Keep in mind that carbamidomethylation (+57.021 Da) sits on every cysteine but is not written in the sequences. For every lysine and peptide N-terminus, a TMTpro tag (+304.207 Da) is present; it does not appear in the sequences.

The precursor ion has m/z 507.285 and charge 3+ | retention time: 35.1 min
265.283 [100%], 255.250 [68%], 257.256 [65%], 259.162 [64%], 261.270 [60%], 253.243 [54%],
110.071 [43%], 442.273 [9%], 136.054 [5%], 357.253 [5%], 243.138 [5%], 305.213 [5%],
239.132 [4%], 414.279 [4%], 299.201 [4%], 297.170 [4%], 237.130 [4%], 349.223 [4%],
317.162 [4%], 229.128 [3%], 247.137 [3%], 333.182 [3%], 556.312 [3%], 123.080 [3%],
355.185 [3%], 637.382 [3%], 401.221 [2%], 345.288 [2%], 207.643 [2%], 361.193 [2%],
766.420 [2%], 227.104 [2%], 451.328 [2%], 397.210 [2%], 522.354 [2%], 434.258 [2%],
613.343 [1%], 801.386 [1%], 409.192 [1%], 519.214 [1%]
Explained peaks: 110.071 imm(H), 305.213 cleaved tag, 414.279 a1, 442.273 b1, 451.328 y1, 522.354 y2, 556.312 b2, 637.382 y3, 766.420 y4
Likeliest peptide: HNTPEDAK (high, 90%)
Mods: only the fixed ones | Formula: C53[13C]14H108N14[15N]4O21 | Calculated monoisotopic mass: 1518.8288 Da | Matched intensity: 13% | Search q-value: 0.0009 | Order not shown by the fragments: T3-P4

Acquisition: Organism: Cricetulus griseus. The peptides come from proteins digested with trypsin. Instrument: timsTOF Pro.